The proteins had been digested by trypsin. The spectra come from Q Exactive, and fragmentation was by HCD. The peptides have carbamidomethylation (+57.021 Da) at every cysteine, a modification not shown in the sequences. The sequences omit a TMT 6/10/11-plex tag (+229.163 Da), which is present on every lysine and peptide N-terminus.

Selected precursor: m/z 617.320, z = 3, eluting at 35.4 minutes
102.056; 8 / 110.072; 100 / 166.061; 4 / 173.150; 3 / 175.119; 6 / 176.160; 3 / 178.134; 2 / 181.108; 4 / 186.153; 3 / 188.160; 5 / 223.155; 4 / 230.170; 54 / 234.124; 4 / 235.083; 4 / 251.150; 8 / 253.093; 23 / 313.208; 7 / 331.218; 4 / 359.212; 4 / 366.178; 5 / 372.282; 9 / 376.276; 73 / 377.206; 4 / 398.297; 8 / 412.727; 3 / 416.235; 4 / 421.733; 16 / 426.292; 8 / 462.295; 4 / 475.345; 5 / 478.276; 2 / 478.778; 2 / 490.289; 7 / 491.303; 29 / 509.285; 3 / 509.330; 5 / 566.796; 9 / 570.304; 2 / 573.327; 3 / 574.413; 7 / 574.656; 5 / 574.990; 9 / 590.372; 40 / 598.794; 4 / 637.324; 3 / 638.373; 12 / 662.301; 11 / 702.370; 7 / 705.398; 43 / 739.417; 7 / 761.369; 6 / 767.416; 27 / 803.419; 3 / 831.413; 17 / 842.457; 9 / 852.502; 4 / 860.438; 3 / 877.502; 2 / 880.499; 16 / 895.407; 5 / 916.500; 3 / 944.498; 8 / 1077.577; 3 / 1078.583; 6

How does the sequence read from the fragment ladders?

Precursor: m/z 617.320; charge: 3+; neutral mass: 1848.938 Da.

y series | from C-terminus | start H2O + H+ (19.018):
y1 376.276: +357.258 = K(+229.16)
y2 491.303: +115.027 = D
y3 590.372: +99.069 = V
y4 705.398: +115.026 = D
y5 842.457: +137.059 = H
From the last y ion to the whole peptide (MH+): 1007.49 = residues not identified by this step

In the b series, reading runs from the N-terminus and begins at a proton (1.007):
b1 377.206: +376.199 = M(+15.99) with the terminal +229.16
b2 490.289: +113.083 = L/I
b3 637.324: +147.035 = M(+15.99)
b5 895.407: +258.083 = possibly E + E

Across the two ladders, b 895.407 to the complement of y 842.457: 113.09 = L/I

Partial sequence: M(ox)LM(ox)<gap 258.083>LHDVDK. L is written for L/I.

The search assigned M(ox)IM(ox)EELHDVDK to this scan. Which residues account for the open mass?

258.083 = EE (calculated 258.085)
Its calculated mass is 1848.937 Da, and the precursor gives 1848.938.

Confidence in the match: almost certain, 99%
Labelled peaks: immonium H 110.07 | y1 376.28 | whole tag 230.17 | y4 705.40 | y3 590.37 | y2 491.30 | int HD 253.09 | b5-CH4SO 831.41 | y5++ 421.73 | y5 842.46 | immonium E 102.06 | b2-CH4SO 426.29 | b6-CH4SO 944.50 | int LH 251.15 | b4-CH4SO 702.37 | b2 490.29 | b5 895.41 | int LHD 366.18 | b1 377.21 | a2 462.30 | int LH-CO 223.16 | b3-CH4SO 573.33 | y5-H2O++ 412.73 | b3 637.32 | y6++ M+1 478.78 | y6++ 478.28